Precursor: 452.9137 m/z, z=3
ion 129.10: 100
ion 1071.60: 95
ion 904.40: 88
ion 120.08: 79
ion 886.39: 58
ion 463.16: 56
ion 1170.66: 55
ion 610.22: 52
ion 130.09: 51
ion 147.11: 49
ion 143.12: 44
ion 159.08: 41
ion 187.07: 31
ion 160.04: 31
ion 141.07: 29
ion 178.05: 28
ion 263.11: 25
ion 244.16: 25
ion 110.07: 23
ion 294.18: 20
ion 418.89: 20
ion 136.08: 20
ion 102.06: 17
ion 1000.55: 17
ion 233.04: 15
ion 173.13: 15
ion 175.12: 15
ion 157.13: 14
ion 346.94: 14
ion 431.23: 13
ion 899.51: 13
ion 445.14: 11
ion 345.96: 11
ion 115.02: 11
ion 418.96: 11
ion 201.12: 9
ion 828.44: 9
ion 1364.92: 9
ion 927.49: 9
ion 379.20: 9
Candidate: GEVAFLRPD(cam)APK
Assignment confidence: long shot
Competing matches: n/a
Observed mass: 1355.719 Da
Interpreted peaks:
ion 129.10: 100 "y_1-H2O"
ion 1071.60: 95 "y_9"
ion 904.40: 88 "n/a"
ion 120.08: 79 "imm(F)"
ion 886.39: 58 "n/a"
ion 463.16: 56 "n/a"
ion 1170.66: 55 "y_10"
ion 610.22: 52 "n/a"
ion 130.09: 51 "y_1-NH3"
ion 147.11: 49 "y_1"
ion 143.12: 44 "n/a"
ion 159.08: 41 "a_2"
ion 187.07: 31 "b_2"
ion 160.04: 31 "n/a"
ion 141.07: 29 "n/a"
ion 178.05: 28 "n/a"
ion 263.11: 25 "n/a"
ion 244.16: 25 "y_2"
ion 110.07: 23 "n/a"
ion 294.18: 20 "n/a"
ion 418.89: 20 "n/a"
ion 136.08: 20 "n/a"
ion 102.06: 17 "imm(E)"
ion 1000.55: 17 "y_8"
ion 233.04: 15 "n/a"
ion 173.13: 15 "n/a"
ion 175.12: 15 "n/a"
ion 157.13: 14 "n/a"
ion 346.94: 14 "n/a"
ion 431.23: 13 "n/a"
ion 899.51: 13 "n/a"
ion 445.14: 11 "n/a"
ion 345.96: 11 "n/a"
ion 115.02: 11 "n/a"
ion 418.96: 11 "n/a"
ion 201.12: 9 "n/a"
ion 828.44: 9 "n/a"
ion 1364.92: 9 "n/a"
ion 927.49: 9 "n/a"
ion 379.20: 9 "n/a"

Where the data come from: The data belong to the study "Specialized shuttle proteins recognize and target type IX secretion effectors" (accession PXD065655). In terms of species, the sample is from Flavobacterium johnsoniae. Sample details: strain: CJ1827 (streptomycin-resistant derivative of ATCC 17061); material: cell lysate; medium: Casitone Yeast Extract (CYE); extract: anti-GFP co-immunoprecipitation after DSSO cross-linking. Digested with trypsin. The mass spectrometer used for acquisition was Q Exactive Plus. Where isotope peaks gave a fragment's charge, it was converted to its singly charged m/z.